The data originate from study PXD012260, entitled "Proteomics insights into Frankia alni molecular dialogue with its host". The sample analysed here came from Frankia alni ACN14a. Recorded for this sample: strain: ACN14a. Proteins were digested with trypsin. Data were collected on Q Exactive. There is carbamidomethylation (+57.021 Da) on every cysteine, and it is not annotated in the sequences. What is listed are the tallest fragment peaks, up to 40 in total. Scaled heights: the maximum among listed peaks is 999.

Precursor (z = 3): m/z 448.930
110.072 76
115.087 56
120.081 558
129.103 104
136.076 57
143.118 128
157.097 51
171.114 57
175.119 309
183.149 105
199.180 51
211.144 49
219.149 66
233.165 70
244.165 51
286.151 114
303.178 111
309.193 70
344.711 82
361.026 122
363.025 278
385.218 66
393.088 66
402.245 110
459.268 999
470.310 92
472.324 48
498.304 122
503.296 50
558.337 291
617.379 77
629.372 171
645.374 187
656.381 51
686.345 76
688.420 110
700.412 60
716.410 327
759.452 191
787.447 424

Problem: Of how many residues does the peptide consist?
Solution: 12 residues in total.

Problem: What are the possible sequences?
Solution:
* IRDLFAAVGVQR - very strong

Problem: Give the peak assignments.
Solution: 175.119 -> y1; 303.178 -> y2; 402.245 -> y3; 459.268 -> y4; 558.337 -> y5; 629.372 -> y6; 700.412 -> y7; 385.218 -> b3; 498.304 -> b4; 645.374 -> b5; 716.410 -> b6; 787.447 -> b7; 286.151 -> y2-NH3; 470.310 -> a4; 617.379 -> a5; 688.420 -> a6; 759.452 -> a7; 129.103 -> internal VG-CO; 143.118 -> internal AV-CO; 157.097 -> internal VG; 171.114 -> internal AV; 120.081 -> imm. F

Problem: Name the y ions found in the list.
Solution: y1, y2, y3, y4, y5, y6 and y7.

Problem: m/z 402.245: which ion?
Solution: Identity of m/z 402.245: y3 - the last 3 residues (VQR), charge 1+.

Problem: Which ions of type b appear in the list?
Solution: b3, b4, b5, b6 and b7.

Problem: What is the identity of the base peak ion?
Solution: mz=459.268; ion=y4; description=the last 4 residues (GVQR), charge 1+